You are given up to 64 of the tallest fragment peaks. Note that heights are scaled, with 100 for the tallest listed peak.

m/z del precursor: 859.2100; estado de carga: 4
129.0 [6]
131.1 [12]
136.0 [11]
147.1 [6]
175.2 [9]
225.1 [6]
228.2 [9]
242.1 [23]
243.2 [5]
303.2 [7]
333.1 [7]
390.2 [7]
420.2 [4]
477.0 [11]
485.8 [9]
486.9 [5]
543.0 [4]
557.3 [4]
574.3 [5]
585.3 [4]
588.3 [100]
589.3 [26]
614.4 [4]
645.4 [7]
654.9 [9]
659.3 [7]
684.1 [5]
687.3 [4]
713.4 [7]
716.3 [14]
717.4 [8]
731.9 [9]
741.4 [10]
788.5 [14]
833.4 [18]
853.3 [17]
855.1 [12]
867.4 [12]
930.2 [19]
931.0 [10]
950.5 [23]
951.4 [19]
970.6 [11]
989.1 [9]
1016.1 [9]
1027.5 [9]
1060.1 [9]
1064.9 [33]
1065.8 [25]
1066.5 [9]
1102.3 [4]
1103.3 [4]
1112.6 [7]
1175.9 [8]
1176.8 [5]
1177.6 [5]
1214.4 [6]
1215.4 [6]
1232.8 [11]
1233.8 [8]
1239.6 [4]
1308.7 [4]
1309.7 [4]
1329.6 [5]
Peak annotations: 1064.9 y29^3; 242.1 b2; 930.2 b16^2; 833.4 y8; 788.5 y15^2; 855.1 parent-18^4; 970.6 y9; 1232.8 b22^2; 741.4 a7 or b13^2; 989.1 y27^3; 1027.5 y28^3; 485.8 y9^2; 1066.5 y10-17; 654.9 y12^2; 645.4 y6; 333.1 y3; 147.1 y1; 129.0 y1-18; 225.1 b2-17; 574.3 y5; 1308.7 y12; 1309.7 y12 isotope; 585.3 b5
Interpretation: LQLDDPSRVQQAELHKGPLPQIHSTALQGEK, high, 99%
Modified residues: none | Mass error: -0.1 ppm | Matched intensity: 35% | Bonds covered: 12 of 30 | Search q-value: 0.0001 | Source protein: acetyl-CoA carboxylase (acaca.S, A0A1L8H7I7) | Location: 818-848 | Species: Xenopus laevis

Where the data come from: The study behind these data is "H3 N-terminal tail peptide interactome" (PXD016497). This one is from Xenopus laevis. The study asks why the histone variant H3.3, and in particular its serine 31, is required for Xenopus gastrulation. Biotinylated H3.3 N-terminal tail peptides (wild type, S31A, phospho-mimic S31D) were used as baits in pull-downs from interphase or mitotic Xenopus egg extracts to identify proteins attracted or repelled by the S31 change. The sample: material: egg extract; extract: biotinylated H3.3 N-terminal tail peptide pull-down, streptavidin beads. The digest was prepared with trypsin. Fragment spectra were generated by HCD and measured on Orbitrap Fusion. Expect fragment mass errors of up to 0.5 m/z.